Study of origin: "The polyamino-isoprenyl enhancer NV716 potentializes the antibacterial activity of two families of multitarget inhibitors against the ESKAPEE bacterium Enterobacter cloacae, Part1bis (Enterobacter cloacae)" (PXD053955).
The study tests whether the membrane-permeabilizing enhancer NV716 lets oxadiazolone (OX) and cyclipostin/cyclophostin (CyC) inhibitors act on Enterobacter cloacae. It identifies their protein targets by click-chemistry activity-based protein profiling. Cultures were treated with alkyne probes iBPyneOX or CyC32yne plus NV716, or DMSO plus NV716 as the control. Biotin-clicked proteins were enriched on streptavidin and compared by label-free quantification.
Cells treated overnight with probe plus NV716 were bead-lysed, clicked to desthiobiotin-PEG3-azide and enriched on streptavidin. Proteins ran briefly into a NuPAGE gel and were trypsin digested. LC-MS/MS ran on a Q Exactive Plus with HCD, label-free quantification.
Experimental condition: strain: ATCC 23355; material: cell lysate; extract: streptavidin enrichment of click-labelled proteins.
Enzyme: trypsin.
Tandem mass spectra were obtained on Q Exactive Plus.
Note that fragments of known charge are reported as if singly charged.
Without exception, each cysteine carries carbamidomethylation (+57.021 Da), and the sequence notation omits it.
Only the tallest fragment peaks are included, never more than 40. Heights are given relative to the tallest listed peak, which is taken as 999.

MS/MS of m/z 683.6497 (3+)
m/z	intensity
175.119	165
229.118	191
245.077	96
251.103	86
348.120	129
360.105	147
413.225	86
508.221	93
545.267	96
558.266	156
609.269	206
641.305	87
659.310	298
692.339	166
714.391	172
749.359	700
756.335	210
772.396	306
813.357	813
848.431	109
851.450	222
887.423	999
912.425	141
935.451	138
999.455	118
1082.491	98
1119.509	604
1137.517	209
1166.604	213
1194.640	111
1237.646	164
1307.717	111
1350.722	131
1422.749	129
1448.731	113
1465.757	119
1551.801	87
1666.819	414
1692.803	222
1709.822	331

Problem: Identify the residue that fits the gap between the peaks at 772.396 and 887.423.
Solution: For a gap of 115.027, the match is aspartate (D), with residue mass 115.027.

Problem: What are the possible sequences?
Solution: RQASDTIDYSVGFTDM[Oxidation]AR
ID confidence: firm, 99%
Also possible: nothing close

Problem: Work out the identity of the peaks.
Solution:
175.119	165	y1
229.118	191	internal-ID
245.077	96	?
251.103	86	internal-YS
348.120	129	?
360.105	147	?
413.225	86	?
508.221	93	y4
545.267	96	y5-CH4SO
558.266	156	b5
609.269	206	y5
641.305	87	b6-H2O
659.310	298	b6
692.339	166	y6-CH4SO
714.391	172	?
749.359	700	y7-CH4SO
756.335	210	y6
772.396	306	b7
813.357	813	y7
848.431	109	y8-CH4SO
851.450	222	?
887.423	999	b8
912.425	141	y8
935.451	138	?
999.455	118	y9
1082.491	98	?
1119.509	604	b10-H2O
1137.517	209	b10
1166.604	213	?
1194.640	111	?
1237.646	164	?
1307.717	111	?
1350.722	131	?
1422.749	129	?
1448.731	113	?
1465.757	119	?
1551.801	87	?
1666.819	414	?
1692.803	222	?
1709.822	331	?

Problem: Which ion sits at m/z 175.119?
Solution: m/z 175.119 is identified as y1, representing the last residue (R), charge 1+.

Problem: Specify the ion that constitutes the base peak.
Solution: The peak at m/z 887.423 is b8: the first 8 residues (RQASDTID), charge 1+.

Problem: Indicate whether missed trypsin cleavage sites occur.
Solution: 1 left uncut: after R1.